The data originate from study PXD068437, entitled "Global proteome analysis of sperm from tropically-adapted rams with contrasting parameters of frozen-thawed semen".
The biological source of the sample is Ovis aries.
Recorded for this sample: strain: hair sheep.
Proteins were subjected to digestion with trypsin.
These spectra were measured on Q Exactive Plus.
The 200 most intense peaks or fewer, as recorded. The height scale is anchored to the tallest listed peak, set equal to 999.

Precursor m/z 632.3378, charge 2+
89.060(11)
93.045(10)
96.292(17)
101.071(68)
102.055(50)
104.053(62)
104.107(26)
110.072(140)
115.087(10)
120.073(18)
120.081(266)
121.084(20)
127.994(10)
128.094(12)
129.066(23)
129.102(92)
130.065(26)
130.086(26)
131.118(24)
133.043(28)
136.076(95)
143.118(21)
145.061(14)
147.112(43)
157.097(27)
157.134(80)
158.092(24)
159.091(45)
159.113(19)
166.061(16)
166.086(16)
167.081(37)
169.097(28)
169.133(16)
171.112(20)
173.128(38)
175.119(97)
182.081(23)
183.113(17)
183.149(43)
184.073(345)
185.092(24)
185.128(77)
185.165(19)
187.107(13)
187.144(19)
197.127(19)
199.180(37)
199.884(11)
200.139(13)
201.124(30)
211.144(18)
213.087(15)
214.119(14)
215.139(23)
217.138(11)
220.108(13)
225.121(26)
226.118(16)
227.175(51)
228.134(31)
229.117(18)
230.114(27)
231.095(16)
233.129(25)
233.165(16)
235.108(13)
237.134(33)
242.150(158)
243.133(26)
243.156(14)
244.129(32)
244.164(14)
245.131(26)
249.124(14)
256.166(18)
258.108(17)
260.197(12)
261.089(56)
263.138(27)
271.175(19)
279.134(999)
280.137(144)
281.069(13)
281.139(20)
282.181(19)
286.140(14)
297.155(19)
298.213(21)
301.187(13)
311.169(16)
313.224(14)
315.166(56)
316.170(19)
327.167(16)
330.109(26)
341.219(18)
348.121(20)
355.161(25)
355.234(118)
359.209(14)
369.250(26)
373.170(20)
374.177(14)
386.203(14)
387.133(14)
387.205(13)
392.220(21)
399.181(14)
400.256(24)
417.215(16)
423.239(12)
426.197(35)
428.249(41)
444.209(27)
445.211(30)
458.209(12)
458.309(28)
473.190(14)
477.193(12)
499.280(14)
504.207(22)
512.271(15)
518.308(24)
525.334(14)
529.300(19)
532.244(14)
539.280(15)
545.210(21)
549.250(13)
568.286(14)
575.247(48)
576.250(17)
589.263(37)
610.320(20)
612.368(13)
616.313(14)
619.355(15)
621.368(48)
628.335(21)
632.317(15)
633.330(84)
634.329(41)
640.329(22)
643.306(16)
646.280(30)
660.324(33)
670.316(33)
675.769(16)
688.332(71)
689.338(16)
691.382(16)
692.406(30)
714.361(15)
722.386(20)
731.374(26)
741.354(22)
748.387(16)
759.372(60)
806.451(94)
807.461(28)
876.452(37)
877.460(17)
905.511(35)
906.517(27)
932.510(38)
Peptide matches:
1. AIMESGVAIIPY: high
Modifications: none | Molecular formula: C58H94N12O17S | Backbone bonds with an ion: 9 of 11 | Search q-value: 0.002 | Observed mass: 1262.661 Da
Peak labels: immonium E = 102.055, immonium M = 104.053, immonium Y = 136.076, a2 = 157.134, y1 = 182.081, b2 = 185.128, int(SGV-18) = 226.118, int(GVA) = 228.134, int(SGV) = 244.129, y2 = 279.134, y2 M+1 = 280.137, y2 M+2 = 281.139, int(AII) = 298.213, int(SGVA) = 315.166, int(SGVA) M+1 = 316.170, int(MES-18) = 330.109, int(GVAI) = 341.219, int(MES) = 348.121, int(ESGV) = 373.170, int(IME) = 374.177, y3 = 392.220, a4 = 417.215, b4 = 445.211, b5 = 532.244, b6 = 589.263, b7-18 = 670.316, b7 = 688.332, b7 M+1 = 689.338, a8 = 731.374, b8-18 = 741.354, b8 = 759.372